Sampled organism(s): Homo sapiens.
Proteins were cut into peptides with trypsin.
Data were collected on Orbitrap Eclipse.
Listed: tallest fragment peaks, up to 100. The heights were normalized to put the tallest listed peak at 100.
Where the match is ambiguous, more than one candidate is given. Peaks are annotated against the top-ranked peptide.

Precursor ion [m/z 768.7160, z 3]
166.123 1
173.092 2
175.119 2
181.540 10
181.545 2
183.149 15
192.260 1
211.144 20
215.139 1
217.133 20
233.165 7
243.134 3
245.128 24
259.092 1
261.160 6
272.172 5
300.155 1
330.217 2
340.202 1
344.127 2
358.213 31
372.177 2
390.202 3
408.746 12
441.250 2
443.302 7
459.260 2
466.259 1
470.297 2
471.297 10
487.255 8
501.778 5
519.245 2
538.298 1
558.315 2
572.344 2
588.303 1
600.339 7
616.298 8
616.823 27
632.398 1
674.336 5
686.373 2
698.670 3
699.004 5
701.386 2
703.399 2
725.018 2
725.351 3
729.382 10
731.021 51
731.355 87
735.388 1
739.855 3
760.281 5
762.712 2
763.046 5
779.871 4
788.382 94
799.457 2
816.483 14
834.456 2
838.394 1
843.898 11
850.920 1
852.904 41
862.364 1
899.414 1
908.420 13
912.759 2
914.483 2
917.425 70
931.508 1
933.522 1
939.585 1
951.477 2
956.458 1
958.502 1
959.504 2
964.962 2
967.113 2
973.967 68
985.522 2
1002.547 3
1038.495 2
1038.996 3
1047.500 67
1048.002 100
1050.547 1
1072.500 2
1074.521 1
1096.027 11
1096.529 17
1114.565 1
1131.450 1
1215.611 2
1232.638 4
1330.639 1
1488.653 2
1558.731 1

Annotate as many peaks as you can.
y1+ +R: 175.119
y2+ +P: 272.172
y5+ +QFR: 703.399
y6+ +L: 816.483
y6++: 408.746
y7+ +D: 931.508
y7++: 466.259
y8+ +A: 1002.547
y8++: 501.778
y10+ +TE: 1232.638
y10++: 616.823
y11++ +D: 674.336
y12++ +M: 739.855
y13++ +P: 788.382
y14++ +E: 852.904
y15++ +E: 917.425
y16++ +L: 973.967
y17++ +F: 1047.500
y17+++: 698.670
y18++ +P: 1096.027
y18+++: 731.021
b2+ +LP: 211.144
b3+ +F: 358.213
b4+ +L: 471.297
b5+ +E: 600.339
b6+ +E: 729.382
b9+ +PMD: 1072.500
b13+: 1488.653
y4-NH3+: 558.315
y5-NH3+: 686.373
y6-NH3+: 799.457
y7-NH3+: 914.483
y8-NH3+: 985.522
y9-NH3+: 1114.565
y10-NH3+: 1215.611
y11-NH3+: 1330.639
y13-NH3+: 1558.731
y13-NH3++: 779.871
y14-H2O++: 843.898
y15-H2O++: 908.420
y16-H2O++: 964.962
y17-H2O++: 1038.495
y17-NH3++: 1038.996
b3-H2O+: 340.202
a2+: 183.149
a3+: 330.217
a4+: 443.302
a5+: 572.344
a6+: 701.386
precursor-H2O+++: 762.712
precursor-NH3+++: 763.046
int. LE-CO: 215.139
int. PF-CO: 217.133
int. FL-CO: 233.165
int. LE: 243.134
int. PF: 245.128
int. EE: 259.092
int. FL: 261.160
int. ADL: 300.155
int. PMD: 344.127
int. LEE: 372.177
int. FLE: 390.202
int. PFLE: 487.255
int. FLEE: 519.245
int. PFLEE: 616.298
y17+++ M+1: 699.004
y18+++ M+1: 731.355
y17++ M+1: 1048.002
y18++ M+1: 1096.529

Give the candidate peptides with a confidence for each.
LPFLEEPMDTEADLQFRPR
How sure: near certain